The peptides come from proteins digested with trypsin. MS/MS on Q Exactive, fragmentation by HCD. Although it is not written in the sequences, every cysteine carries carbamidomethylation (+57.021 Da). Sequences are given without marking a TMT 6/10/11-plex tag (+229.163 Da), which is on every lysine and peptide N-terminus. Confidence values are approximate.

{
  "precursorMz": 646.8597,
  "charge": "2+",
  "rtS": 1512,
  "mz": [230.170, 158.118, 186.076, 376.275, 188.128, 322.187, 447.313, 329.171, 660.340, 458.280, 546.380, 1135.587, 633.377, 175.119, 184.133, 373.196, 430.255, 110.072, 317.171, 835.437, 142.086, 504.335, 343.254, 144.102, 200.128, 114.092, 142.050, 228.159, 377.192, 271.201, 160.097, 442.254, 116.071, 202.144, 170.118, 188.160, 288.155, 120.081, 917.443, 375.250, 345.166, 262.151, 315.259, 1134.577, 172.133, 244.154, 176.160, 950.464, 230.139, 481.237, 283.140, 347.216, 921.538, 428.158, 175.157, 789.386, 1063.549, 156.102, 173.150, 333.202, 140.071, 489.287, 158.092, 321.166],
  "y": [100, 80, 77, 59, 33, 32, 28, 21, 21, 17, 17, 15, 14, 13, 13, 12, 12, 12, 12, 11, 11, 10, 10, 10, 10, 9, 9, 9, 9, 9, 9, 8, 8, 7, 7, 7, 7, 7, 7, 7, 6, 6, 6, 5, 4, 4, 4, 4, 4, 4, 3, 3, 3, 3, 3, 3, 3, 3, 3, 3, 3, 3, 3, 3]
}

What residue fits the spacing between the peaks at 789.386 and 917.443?
Spacing 128.057 -> glutamine (Q), residue mass 128.059.

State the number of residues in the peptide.
Residue count: 7.

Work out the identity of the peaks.
230.170 → whole tag
376.275 → y1
660.340 → b4
458.280 → b2
633.377 → y3
835.437 → y5
504.335 → y2
343.254 → b1
917.443 → b6
315.259 → a1
950.464 → y6
789.386 → b5

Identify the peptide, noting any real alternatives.
* LDSDEQK (prob. 95%)

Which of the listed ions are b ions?
b1, b2, b4, b5 and b6.

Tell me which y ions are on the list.
y1, y2, y3, y5 and y6.

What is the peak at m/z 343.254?
m/z 343.254 is b1: the first residue (L), charge 1+.

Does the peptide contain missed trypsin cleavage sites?
None present.